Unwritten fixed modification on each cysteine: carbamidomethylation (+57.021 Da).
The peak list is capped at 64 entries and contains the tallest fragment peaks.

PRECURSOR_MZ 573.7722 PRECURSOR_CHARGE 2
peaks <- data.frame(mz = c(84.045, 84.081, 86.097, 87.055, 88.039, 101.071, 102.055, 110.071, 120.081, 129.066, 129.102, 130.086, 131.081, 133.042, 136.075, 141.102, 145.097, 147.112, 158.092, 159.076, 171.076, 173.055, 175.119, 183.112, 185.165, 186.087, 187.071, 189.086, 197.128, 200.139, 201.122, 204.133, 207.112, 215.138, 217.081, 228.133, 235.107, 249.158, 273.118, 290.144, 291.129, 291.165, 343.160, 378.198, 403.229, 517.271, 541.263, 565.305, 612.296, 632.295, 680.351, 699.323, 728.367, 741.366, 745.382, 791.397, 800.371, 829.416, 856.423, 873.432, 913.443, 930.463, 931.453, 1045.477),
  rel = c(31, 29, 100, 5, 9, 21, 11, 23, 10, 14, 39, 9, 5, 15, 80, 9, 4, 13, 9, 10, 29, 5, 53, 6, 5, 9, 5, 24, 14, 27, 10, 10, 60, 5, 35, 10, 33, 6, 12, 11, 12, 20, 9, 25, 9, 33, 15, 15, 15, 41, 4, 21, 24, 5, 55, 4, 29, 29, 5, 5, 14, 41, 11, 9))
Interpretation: TDGQLDNIDR
Probability: 99%
PTMs: none
Error: -1.2 ppm
Share of listed intensity explained: 42%
Source protein: CHMP6 (MEDL_42026, A0A8S3TJC3)
Position in protein: 82-91
Protein's organism: Mytilus edulis
Observed mass: 1145.530 Da
Annotated peaks: {"imm(Q-17)": 84.045, "imm(L/I)": 86.097, "imm(N)": 87.055, "imm(D)": 88.039, "imm(Q)": 101.071, "y1-17": 158.092, "y1": 175.119, "a2": 189.086, "b2": 217.081, "y2-17": 273.118, "y2": 290.144, "internal LDN": 343.160, "y3": 403.229, "y4": 517.271, "y5": 632.295, "y6": 745.382, "y7-17": 856.423, "y7": 873.432, "y8-17": 913.443, "y8": 930.463, "y9": 1045.477}

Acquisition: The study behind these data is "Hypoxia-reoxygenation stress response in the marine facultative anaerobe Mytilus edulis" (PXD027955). The sample originates from Mytilus edulis. Experimental condition: material: digestive gland mitochondria; extract: phosphoprotein enrichment; treatment: hypoxia-reoxygenation (10 min anoxia, 15 min reoxygenation). The protease here was trypsin. MS used: Q Exactive.